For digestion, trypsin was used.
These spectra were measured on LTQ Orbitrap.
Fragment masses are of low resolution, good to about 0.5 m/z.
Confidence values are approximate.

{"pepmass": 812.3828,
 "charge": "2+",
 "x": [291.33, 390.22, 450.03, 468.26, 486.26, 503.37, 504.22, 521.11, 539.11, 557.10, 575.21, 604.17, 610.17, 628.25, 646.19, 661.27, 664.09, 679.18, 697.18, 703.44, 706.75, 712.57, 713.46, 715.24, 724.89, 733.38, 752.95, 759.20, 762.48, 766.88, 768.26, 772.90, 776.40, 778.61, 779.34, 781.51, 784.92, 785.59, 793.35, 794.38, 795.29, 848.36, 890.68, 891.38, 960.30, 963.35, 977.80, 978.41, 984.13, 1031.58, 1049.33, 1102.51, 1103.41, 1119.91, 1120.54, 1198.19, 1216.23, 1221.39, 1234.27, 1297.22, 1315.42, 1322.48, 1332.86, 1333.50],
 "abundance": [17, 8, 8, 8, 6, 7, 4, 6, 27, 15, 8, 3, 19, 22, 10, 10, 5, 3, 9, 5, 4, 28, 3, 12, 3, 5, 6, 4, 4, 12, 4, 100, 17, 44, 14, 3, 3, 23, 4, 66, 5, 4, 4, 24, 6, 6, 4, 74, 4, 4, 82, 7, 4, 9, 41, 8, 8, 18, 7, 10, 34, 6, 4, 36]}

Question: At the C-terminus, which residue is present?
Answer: Lysine, written K.

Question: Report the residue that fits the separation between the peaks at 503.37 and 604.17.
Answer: Measured gap 100.80 versus residue mass 101.05: a match to threonine (T).

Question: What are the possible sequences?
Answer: EATTTAASDDGTLVGSK
Certainty: near certain
Alternatives: none

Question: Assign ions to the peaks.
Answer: y4 at 390.22, y5 +L at 503.37, y6 +T at 604.17, y7 +G at 661.27, y8 +D at 776.40, y9 +D at 891.38, y10 +S at 978.41, y11 +A at 1049.33, y12 +A at 1120.54, y13 +T at 1221.39, y14 +T at 1322.48, y15²⁺ +T at 712.57, b6 at 575.21, b7 +A at 646.19, b8 +S at 733.38, b9 +D at 848.36, b10 +D at 963.35, b14 at 1333.50, y10-H2O at 960.30, y12-H2O at 1102.51, b6-H2O at 557.10, b7-H2O at 628.25, b8-H2O at 715.24, b14-H2O at 1315.42

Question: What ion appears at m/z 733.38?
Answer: Ion b8 is the peak at m/z 733.38: the first 8 residues (EATTTAAS), charge 1+.

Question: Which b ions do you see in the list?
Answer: b6, b7, b8, b9, b10 and b14.